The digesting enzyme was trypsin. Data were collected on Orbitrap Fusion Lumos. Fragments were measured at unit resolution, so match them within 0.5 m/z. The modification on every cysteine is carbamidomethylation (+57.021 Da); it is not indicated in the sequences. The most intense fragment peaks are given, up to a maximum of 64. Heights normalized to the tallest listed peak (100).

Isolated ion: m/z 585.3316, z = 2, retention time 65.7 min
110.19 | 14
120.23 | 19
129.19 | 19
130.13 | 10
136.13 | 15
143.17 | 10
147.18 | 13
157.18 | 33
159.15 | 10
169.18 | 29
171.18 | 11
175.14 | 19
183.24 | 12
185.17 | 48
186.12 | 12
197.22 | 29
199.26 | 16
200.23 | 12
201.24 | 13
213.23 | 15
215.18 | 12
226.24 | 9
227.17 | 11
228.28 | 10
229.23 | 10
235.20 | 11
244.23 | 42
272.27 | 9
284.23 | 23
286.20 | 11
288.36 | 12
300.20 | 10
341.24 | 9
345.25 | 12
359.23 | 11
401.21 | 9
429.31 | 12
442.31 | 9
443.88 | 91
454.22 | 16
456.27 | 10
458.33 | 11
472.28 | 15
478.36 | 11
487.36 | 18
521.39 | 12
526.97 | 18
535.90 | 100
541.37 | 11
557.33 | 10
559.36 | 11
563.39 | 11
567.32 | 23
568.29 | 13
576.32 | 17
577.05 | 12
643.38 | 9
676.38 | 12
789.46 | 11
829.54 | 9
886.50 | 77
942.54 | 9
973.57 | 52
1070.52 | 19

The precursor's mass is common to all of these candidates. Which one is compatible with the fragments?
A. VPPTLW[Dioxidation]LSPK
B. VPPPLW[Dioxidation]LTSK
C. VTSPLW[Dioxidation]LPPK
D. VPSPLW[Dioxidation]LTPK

Candidate D: VPSPLW[Dioxidation]LTPK. Series b and y, matched ions: 8 for A, 6 for B, 9 for C and 14 for D.

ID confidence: 90%
Peak identities: 129.19 -> y1-H2O; 147.18 -> y1; 169.18 -> a2; 197.22 -> b2; 226.24 -> y2-H2O; 227.17 -> y2-NH3; 244.23 -> y2; 284.23 -> b3; 345.25 -> y3; 443.88 -> y7++; 458.33 -> y4; 487.36 -> y8++; 535.90 -> y9++; 576.32 -> parent-H2O++; 676.38 -> y5; 789.46 -> y6; 886.50 -> y7; 973.57 -> y8; 1070.52 -> y9